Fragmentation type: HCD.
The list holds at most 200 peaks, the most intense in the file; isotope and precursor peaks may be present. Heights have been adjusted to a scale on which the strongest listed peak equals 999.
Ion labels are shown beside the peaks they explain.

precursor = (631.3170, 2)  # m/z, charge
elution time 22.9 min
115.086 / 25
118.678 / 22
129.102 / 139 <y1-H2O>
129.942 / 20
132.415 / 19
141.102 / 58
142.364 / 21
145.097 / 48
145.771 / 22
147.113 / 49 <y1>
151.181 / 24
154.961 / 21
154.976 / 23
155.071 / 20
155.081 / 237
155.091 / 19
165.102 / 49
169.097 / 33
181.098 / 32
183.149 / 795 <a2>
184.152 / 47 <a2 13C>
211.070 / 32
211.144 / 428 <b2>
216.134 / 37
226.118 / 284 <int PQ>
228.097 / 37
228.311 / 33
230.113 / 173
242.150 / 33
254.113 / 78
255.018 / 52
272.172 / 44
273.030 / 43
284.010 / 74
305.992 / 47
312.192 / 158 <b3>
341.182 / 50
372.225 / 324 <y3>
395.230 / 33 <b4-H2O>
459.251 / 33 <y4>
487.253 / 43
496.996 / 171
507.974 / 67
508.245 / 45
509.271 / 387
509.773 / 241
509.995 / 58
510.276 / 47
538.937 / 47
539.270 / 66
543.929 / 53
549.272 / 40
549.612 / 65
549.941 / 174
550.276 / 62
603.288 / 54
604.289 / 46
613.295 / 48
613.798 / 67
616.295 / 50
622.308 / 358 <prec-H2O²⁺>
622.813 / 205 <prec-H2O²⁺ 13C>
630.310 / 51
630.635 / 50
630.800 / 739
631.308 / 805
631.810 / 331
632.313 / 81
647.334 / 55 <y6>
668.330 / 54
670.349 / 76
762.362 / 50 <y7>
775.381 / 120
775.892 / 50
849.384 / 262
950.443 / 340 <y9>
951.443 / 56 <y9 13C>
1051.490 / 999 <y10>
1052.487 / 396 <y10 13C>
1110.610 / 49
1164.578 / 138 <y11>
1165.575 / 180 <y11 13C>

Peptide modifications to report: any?
No.

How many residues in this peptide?
12 residues in total.

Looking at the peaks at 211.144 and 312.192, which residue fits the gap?
gap=101.048; residue=threonine (T); residue mass=101.048

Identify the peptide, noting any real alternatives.
PLTTSDTSSPQK
Estimated confidence: secure, 99%

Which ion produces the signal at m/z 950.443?
That peak, m/z 950.443, is y9: the last 9 residues (TSDTSSPQK), charge 1+.